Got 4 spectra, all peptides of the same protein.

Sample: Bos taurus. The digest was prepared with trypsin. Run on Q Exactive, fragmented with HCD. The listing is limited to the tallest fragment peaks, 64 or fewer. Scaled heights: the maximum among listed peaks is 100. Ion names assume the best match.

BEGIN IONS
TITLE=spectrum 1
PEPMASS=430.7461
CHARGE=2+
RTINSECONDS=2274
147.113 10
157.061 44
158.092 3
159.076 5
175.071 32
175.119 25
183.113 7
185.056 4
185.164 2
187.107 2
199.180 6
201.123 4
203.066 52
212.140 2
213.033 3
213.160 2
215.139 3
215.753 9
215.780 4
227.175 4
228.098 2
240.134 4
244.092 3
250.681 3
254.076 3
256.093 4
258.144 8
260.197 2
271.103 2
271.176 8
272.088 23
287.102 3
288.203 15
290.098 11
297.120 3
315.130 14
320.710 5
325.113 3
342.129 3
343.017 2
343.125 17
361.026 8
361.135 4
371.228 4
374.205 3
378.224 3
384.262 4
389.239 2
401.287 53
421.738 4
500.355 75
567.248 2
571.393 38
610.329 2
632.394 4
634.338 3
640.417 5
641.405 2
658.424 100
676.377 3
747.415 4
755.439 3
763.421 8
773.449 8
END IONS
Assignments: 175.119: y1 +R; 288.203: y2 +L; 401.287: y3 +L; 500.355: y4 +V; 250.681: y4++; 571.393: y5 +A; 658.424: y6 +S; 773.449: y7 +D; 203.066: b2 +SD; 290.098: b3 +S; 361.135: b4 +A; 158.092: y1-NH3; 271.176: y2-NH3; 384.262: y3-NH3; 640.417: y6-H2O; 320.710: y6-H2O++; 755.439: y7-H2O; 378.224: y7-H2O++; 185.056: b2-H2O; 272.088: b3-H2O; 343.125: b4-H2O; 175.071: a2; 421.738: prec-H2O++; 159.076: internal-SA; 185.164: internal-VL-CO; 199.180: internal-LL-CO; 213.160: internal-VL; 227.175: internal-LL; 240.134: internal-SAV-H2O; 258.144: internal-SAV; 371.228: internal-SAVL
First choice: SDSAVLLR
Reliability: high
Alternative assignments: none found

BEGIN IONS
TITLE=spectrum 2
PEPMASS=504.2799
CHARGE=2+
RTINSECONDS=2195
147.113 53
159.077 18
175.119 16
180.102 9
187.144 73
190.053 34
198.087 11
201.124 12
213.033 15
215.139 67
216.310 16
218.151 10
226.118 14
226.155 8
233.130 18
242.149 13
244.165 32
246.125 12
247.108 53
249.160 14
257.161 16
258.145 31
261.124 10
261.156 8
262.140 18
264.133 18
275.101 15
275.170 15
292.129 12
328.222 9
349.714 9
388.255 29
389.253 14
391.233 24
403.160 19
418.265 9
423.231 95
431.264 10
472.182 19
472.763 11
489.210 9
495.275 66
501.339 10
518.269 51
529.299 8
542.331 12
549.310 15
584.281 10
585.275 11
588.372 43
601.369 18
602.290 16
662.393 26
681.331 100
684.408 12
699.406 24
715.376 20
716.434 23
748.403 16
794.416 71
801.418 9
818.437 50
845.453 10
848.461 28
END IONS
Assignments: 147.113: y1 +K; 275.170: y2 +Q; 388.255: y3 +L; 501.339: y4 +I; 588.372: y5 +S; 716.434: y6 +Q; 292.129: b2 +QY; 257.161: y2-H2O; 258.145: y2-NH3; 699.406: y6-NH3; 349.714: y6-H2O++; 275.101: b2-NH3; 403.160: b3-NH3; 489.210: b4-H2O; 602.290: b5-H2O; 715.376: b6-H2O; 264.133: a2; 495.275: prec-H2O++
First choice: QYQSILQK
Reliability: high
Alternative assignments: none found
Looks chimeric with: YPM[Oxidation]AVGLNK/2 at m/z 504.76, with 261.124: b2; 261.156: y2; 431.264: y4; 601.369: y6; 748.403: y7; 845.453: y8

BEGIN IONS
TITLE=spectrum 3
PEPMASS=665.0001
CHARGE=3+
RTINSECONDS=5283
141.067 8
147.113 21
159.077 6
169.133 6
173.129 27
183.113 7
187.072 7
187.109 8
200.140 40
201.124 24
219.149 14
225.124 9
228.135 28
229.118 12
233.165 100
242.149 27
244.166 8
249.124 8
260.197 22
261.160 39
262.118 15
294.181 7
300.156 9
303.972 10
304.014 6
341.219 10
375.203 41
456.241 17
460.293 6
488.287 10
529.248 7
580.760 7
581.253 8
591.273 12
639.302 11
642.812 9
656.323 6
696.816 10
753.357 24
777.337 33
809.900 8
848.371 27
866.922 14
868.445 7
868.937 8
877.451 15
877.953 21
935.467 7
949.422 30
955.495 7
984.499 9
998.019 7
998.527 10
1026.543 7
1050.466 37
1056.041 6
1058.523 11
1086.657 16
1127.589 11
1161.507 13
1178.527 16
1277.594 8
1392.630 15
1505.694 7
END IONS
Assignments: 147.113: y1 +K; 294.181: y2 +F; 591.273: y4 +C[Carbamidomethyl]H; 777.337: y6 +GE; 848.371: y7 +A; 949.422: y8 +T; 1050.466: y9 +T; 1178.527: y10 +Q; 1277.594: y11 +V; 639.302: y11++; 1392.630: y12 +D; 696.816: y12++; 1505.694: y13 +L; 753.357: y13++; 809.900: y14++ +I; 866.922: y15++ +N; 261.160: b2 +LF; 375.203: b3 +N; 488.287: b4 +I; 1161.507: y10-NH3; 580.760: y10-H2O++; 581.253: y10-NH3++; 233.165: a2; 460.293: a4; 159.077: internal-GE-CO; 187.072: internal-GE; 200.140: internal-NI-CO; 201.124: internal-LD-CO; 228.135: internal-NI; 229.118: internal-LD; 262.118: internal-FN; 341.219: internal-NIL
First choice: LFNILDVQTTAGEC[Carbamidomethyl]HFK
Reliability: high
Alternative assignments: none found

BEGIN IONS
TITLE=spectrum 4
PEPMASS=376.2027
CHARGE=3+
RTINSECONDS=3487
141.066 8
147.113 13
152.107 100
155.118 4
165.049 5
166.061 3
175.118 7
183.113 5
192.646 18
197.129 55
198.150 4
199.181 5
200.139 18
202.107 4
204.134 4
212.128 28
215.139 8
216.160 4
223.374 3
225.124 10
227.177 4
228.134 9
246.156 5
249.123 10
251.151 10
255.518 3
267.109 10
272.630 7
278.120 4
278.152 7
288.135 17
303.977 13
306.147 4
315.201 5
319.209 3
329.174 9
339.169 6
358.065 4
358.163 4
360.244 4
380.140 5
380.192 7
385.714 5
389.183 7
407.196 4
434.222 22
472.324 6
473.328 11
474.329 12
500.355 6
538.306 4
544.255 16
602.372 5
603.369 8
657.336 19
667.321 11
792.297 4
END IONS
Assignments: 147.113: y1 +K; 278.152: y2 +M; 407.196: y3 +E; 544.255: y4 +H; 272.630: y4++; 657.336: y5 +L; 329.174: y5++; 385.714: y6++ +I; 389.183: y3-H2O; 434.222: y7-NH3++; 225.124: b2-H2O; 339.169: b3-H2O; 215.139: a2; 380.192: internal-LHE
First choice: ELNILHEMK
Reliability: high
Alternative assignments: none found

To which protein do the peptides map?
Integrin subunit alpha 4 (ITGA4, F1MEF6).

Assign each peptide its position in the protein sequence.
ELNILHEMK (290-298), SDSAVLLR (455-462), LFNILDVQTTAGECHFK (839-855), QYQSILQK (1008-1015).

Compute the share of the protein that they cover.
42/1033 residues (4%).